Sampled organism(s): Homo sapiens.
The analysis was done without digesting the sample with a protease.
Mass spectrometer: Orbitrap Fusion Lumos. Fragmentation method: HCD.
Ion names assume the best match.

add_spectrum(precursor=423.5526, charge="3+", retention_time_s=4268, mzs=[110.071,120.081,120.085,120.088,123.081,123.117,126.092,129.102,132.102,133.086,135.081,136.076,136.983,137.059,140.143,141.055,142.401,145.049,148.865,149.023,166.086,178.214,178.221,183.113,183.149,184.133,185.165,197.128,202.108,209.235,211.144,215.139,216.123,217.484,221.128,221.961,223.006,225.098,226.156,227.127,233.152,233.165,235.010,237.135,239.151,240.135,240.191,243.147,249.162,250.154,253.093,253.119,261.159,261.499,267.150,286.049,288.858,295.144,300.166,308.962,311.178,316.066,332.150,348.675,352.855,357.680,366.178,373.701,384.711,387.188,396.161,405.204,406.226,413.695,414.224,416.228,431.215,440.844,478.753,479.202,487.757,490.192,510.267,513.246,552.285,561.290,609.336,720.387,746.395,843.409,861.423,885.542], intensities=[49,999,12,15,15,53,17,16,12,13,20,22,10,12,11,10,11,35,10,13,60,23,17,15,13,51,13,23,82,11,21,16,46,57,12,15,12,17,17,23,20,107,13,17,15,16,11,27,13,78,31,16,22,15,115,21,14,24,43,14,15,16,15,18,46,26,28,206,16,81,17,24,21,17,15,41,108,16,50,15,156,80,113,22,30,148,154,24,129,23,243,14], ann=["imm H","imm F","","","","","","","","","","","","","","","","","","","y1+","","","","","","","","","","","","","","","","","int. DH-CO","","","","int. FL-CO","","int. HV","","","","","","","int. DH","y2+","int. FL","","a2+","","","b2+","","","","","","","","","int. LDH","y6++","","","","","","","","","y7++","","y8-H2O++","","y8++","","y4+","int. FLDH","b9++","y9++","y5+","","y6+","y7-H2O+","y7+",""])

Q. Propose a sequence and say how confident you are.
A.
- FFLDHVRTSF [0.99]

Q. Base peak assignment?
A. m/z: 120.081 | Ion: imm F | Description: the immonium ion of phenylalanine

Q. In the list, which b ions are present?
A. b2 and b9.